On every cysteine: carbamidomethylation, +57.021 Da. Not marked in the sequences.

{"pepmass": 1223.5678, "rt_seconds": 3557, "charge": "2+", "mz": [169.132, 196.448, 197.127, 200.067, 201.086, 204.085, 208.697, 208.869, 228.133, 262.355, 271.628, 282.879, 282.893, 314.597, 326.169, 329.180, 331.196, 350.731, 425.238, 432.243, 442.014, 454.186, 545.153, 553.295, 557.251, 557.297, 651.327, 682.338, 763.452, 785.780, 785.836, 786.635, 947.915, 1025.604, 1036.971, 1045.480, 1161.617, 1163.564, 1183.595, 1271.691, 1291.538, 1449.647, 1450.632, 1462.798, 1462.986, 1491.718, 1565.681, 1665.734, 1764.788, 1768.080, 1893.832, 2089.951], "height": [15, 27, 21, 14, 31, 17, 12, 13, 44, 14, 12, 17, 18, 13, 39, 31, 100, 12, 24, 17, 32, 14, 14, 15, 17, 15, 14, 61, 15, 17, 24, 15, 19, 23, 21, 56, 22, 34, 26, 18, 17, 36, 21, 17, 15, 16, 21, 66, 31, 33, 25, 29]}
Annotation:
y3 +PSK: 331.196
y4 +T: 432.243
y11: 1163.564
y14 +NGD: 1449.647
y18: 1893.832
y20 +PV: 2089.951
y20²⁺: 1045.480
b3 +GVA: 228.133
b6 +EPV: 553.295
b7 +E: 682.338
b17: 1665.734
b18 +V: 1764.788
y20-NH3²⁺: 1036.971
PV-CO internal: 169.132
PV internal: 197.127
AE internal: 201.086
EPV internal: 326.169
PVEV internal: 425.238
Proposed peptide: GVAEPVEVTDNGDGTHSVSYTPSK [fairly high, 90%]
Modified residues: none
Monoisotopic mass: 2445.1296 Da
Backbone bonds with an ion: 10 of 23
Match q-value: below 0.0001

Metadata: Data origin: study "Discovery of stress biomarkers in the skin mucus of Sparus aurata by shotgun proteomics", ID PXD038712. organism=Sparus aurata. Sample details: material: skin mucus; treatment: repeated net-handling. Proteins were proteolysed with trypsin. The instrument in this experiment was Q Exactive.